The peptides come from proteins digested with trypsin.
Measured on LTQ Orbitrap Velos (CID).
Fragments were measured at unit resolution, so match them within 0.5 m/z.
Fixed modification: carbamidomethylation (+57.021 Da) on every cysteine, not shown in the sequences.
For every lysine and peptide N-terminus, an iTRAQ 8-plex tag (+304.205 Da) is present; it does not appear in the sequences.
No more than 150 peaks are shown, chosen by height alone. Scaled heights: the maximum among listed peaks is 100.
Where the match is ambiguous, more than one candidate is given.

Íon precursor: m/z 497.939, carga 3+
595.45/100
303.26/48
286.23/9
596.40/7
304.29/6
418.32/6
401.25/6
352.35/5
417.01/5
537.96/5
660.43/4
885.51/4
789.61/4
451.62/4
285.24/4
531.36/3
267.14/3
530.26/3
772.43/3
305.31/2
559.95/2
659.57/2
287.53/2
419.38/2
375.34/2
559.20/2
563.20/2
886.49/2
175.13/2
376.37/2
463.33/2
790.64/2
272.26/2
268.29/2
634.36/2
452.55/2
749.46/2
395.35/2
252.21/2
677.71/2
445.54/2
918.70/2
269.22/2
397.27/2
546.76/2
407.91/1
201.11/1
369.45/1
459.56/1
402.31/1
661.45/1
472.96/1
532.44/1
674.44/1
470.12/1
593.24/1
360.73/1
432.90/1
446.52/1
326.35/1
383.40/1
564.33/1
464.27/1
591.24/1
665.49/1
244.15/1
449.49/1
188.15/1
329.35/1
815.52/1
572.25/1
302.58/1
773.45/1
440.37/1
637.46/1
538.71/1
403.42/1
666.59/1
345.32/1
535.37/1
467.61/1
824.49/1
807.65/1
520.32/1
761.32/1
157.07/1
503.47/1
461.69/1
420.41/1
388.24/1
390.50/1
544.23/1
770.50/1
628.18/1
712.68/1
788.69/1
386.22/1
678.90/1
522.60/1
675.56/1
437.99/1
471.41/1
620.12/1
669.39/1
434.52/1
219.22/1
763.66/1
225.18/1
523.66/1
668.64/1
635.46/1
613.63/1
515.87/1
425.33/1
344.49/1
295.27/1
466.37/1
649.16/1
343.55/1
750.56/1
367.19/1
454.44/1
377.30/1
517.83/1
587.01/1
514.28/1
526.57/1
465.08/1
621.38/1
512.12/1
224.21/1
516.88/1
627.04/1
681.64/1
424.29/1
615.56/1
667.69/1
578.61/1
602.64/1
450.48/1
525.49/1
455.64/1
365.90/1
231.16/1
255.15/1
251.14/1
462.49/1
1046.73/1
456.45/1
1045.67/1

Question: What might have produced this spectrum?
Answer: LLEEERDQR (confident, 99%)

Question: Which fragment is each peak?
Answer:
| m/z | ion |
|---|---|
| 175.13 | y1 |
| 285.24 | y2-H2O |
| 286.23 | y2-NH3 |
| 303.26 | y2 |
| 352.35 | y5 2+ |
| 401.25 | y3-NH3 |
| 402.31 | y3-NH3 13C |
| 417.01 | y6 2+ |
| 531.36 | b2 |
| 532.44 | b2 13C |
| 595.45 | b7 2+ |
| 659.57 | b8 2+ |
| 660.43 | b3 |
| 661.45 | b3 13C |
| 789.61 | b4 |
| 790.64 | b4 13C |

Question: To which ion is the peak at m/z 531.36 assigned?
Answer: The signal at m/z 531.36 corresponds to b2, namely the first 2 residues (LL), charge 1+.

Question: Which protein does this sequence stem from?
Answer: Golgin B1 (Golgb1, G3V6A8, Rattus norvegicus), residues 3125 to 3133.